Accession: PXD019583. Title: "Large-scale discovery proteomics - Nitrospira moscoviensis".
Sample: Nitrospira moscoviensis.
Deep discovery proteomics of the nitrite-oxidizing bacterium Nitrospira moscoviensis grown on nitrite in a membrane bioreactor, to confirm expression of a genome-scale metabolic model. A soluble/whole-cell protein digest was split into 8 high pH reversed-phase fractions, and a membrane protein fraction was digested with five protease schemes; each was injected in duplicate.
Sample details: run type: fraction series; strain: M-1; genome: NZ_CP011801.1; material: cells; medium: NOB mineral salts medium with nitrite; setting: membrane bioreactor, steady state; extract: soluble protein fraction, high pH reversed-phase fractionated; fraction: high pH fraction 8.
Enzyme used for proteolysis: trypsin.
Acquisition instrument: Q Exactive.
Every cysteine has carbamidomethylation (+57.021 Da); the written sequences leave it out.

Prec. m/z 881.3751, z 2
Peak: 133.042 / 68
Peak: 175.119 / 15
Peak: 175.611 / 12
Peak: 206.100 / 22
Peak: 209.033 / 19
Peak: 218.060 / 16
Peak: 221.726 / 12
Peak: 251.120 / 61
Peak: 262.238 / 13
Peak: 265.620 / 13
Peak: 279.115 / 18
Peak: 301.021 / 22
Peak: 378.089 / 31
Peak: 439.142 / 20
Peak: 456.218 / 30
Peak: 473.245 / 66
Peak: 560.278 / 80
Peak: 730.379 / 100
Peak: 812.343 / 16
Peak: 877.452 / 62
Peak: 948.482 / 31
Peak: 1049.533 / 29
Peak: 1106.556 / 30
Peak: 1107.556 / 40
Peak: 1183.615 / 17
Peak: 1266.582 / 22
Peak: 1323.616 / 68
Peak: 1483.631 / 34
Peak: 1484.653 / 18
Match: MFCGCGTAFGLSPNSR
Confidence in the match: near certain, 99%
Runners-up: none in contention
Modified residues: only the fixed ones
Chemical formula: C73H112N22O23S3
Monoisotopic mass: 1760.7433 Da
Error: -4.3 ppm
Explained intensity: 83%
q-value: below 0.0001
Measured neutral mass: 1760.736 Da
Order not fixed by the main ion series: M1-F2, G10-L11, P13-S15
Fragment assignments: 133.042 = C(cam) immonium; 175.119 = y1; 218.060 = CG internal; 251.120 = a2; 279.115 = b2; 378.089 = CGC internal; 439.142 = b3; 456.218 = y4-NH3; 473.245 = y4; 560.278 = y5; 730.379 = y7; 877.452 = y8; 948.482 = y9; 1049.533 = y10; 1106.556 = y11; 1107.556 = y11 13C; 1266.582 = y12; 1323.616 = y13; 1483.631 = y14